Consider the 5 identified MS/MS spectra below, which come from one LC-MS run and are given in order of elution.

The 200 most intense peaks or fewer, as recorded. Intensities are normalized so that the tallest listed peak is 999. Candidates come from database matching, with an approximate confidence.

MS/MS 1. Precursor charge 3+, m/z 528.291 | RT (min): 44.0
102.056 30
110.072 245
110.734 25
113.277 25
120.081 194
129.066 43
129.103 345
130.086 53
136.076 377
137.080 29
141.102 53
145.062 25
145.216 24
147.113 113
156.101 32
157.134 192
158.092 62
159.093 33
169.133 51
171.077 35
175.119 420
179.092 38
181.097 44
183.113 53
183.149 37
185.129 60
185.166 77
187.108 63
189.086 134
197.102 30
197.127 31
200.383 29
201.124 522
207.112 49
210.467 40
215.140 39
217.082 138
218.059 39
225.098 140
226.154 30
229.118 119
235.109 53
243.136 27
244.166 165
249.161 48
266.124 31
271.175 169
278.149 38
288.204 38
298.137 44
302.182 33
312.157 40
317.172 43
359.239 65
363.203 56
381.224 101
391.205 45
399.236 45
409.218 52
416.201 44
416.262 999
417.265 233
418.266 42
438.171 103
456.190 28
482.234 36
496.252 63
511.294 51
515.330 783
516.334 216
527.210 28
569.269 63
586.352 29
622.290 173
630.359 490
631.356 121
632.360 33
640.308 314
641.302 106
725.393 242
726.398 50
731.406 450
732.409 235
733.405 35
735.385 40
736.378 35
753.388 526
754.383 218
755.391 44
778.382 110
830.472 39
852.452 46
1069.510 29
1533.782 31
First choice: AISHSSGLVTDVGALR (very high, 99%)
Chemical formula: C67H115N21O23
Intensity explained: 68%
Species: Phaeodactylum tricornutum
Observed mass: 1581.851 Da
Peaks accounted for: 110.07 immonium H, 129.07 internal GA, 145.06 internal SG, 157.13 a2, 158.09 y1-NH3, 175.12 y1, 183.11 internal IS-H2O, 185.13 b2, 189.09 internal TD-CO, 197.10 internal SH-CO, 201.12 internal IS, 217.08 internal TD, 225.10 internal SH, 244.17 a3, 271.18 y2-NH3, 288.20 y2, 359.24 y3, 381.22 a4, 391.21 b4-H2O, 399.24 y4-NH3, 409.22 b4, 416.26 y4, 417.27 y4+i, 418.27 y4+2i, 496.25 b5, 515.33 y5, 516.33 y5+i, 622.29 b7-H2O, 630.36 y6, 640.31 b7, 725.39 a8, 726.40 a8+i, 731.41 y7, 732.41 y7+i, 735.39 b8-H2O, 753.39 b8, 830.47 y8, 852.45 b9

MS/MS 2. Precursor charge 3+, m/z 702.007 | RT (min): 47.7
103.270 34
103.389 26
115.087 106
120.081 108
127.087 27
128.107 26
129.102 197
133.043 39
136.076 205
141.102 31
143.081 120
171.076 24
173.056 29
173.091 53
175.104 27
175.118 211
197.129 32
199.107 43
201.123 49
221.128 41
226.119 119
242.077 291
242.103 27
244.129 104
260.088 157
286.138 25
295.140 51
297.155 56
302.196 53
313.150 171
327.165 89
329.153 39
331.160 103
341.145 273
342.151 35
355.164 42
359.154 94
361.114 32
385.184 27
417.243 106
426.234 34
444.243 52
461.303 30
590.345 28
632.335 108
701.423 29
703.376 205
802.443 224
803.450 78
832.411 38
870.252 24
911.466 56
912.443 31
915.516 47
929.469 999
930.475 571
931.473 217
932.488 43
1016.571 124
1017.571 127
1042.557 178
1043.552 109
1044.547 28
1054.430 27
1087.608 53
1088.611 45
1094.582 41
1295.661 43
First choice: AATSATFC[Carbamidomethyl]AEYNNLESVKK (high, 90%)
Chemical formula: C90H142N24O32S
Intensity explained: 21%
Species: Phaeodactylum tricornutum
Observed mass: 2102.999 Da
Peaks accounted for: 115.09 a2, 120.08 immonium F, 129.10 y1-H2O, 133.04 immonium C(cam), 136.08 immonium Y, 143.08 b2, 226.12 b3-H2O, 244.13 b3, 313.15 b4-H2O, 331.16 b4, 361.11 internal C[Carbamidomethyl]AE, 444.24 internal ESVK, 461.30 y4, 590.35 y5, 1094.58 y9

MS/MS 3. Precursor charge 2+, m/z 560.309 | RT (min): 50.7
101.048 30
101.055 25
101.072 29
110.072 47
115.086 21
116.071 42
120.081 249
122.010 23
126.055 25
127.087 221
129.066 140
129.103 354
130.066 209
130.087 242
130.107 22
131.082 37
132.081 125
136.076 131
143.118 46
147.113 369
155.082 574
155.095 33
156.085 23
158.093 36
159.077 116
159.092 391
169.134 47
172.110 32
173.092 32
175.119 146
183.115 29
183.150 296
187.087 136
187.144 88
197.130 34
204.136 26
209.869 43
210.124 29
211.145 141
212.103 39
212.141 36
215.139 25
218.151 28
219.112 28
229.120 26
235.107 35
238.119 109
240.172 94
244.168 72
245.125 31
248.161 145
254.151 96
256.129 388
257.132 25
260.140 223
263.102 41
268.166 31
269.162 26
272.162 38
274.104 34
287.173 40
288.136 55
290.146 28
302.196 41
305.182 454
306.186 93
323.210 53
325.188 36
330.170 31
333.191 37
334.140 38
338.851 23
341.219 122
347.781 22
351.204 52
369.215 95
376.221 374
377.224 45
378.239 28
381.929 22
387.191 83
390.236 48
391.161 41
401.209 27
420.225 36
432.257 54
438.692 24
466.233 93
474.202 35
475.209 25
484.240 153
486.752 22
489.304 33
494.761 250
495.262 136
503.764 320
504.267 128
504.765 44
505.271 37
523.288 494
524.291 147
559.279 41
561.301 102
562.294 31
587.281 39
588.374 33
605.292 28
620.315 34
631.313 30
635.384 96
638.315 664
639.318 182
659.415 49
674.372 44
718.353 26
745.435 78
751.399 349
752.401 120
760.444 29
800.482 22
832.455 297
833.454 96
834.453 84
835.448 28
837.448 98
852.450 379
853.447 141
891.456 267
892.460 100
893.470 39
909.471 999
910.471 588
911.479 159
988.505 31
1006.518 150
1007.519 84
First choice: LPGTIDFAGTK (very high, 99%)
Chemical formula: C51H82N12O16
Intensity explained: 73%
Species: Phaeodactylum tricornutum
Observed mass: 1118.603 Da
Peaks accounted for: 101.07 internal AG-CO, 120.08 immonium F, 127.09 internal PG-CO, 129.07 internal AG, 129.10 y1-H2O, 130.09 y1-NH3, 130.11 y1-H2O+i, 131.08 internal GT-CO, 147.11 y1, 155.08 internal PG, 156.09 internal PG+i, 159.08 internal GT, 183.15 a2, 187.14 internal TI-CO, 197.13 internal TI-H2O, 211.15 b2, 215.14 internal TI, 219.11 internal FA, 229.12 internal ID, 235.11 internal DF-CO, 238.12 internal PGT-H2O, 240.17 a3, 248.16 y2, 254.15 internal GTI-H2O, 256.13 internal PGT, 257.13 internal PGT+i, 263.10 internal DF, 268.17 b3, 272.16 internal GTI, 287.17 y3-H2O, 305.18 y3, 306.19 y3+i, 334.14 internal DFA, 341.22 a4, 351.20 b4-H2O, 369.22 b4, 376.22 y4, 377.22 y4+i, 387.19 internal GTID, 391.16 internal DFAG, 484.24 internal PGTID, 494.76 y10-H2O²⁺, 495.26 y10-H2O²⁺+i, 503.76 y10²⁺, 504.27 y10²⁺+i, 504.77 y10²⁺+2i, 505.27 y10²⁺+3i, 523.29 y5, 524.29 y5+i, 631.31 internal PGTIDF, 638.32 y6, 639.32 y6+i, 751.40 y7, 752.40 y7+i, 852.45 y8, 853.45 y8+i, 891.46 y9-H2O, 892.46 y9-H2O+i, 893.47 y9-H2O+2i, 909.47 y9, 910.47 y9+i, 911.48 y9+2i, 988.51 y10-H2O, 1006.52 y10, 1007.52 y10+i

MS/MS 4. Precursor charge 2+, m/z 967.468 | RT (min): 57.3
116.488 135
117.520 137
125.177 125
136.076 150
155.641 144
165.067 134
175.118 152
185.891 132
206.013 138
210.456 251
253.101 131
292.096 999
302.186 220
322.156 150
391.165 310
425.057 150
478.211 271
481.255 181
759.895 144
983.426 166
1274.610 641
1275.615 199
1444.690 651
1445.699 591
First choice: SGM[Oxidation]VVGLGTGSTAYYAVER (high, 90%)
Chemical formula: C83H132N22O29S
Intensity explained: 59%
Species: Phaeodactylum tricornutum
Observed mass: 1932.921 Da
Peaks accounted for: 136.08 immonium Y, 175.12 y1, 292.10 b3, 391.17 b4, 1274.61 y12, 1275.62 y12+i, 1444.69 y14, 1445.70 y14+i

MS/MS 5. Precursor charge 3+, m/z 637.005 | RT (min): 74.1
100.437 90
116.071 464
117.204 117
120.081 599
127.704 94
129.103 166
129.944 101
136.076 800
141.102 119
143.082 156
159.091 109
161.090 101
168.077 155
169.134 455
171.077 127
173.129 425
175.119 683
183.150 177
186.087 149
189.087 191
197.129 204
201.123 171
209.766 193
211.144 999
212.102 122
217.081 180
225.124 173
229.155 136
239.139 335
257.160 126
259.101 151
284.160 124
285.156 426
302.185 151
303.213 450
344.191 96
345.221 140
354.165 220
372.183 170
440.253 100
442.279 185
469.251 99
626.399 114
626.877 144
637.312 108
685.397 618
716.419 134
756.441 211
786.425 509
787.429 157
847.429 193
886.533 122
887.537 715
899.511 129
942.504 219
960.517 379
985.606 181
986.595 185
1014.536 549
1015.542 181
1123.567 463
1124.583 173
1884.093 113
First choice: STLSGNILYLTDNVDKR (high, 90%)
Chemical formula: C82H137N23O29
Intensity explained: 31%
Species: Phaeodactylum tricornutum
Observed mass: 1907.993 Da
Peaks accounted for: 136.08 immonium Y, 161.09 a2, 171.08 b2-H2O, 175.12 y1, 189.09 b2, 259.10 internal SGN, 284.16 b3-H2O, 285.16 internal GNI, 303.21 y2, 786.43 b8, 787.43 b8+i, 847.43 y7, 942.50 y8-H2O, 960.52 y8, 1123.57 y9

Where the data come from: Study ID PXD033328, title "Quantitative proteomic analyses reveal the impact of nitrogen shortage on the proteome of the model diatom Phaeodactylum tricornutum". The sample was sourced from Phaeodactylum tricornutum. Digestion protease: trypsin. These are HCD spectra acquired on Q Exactive HF.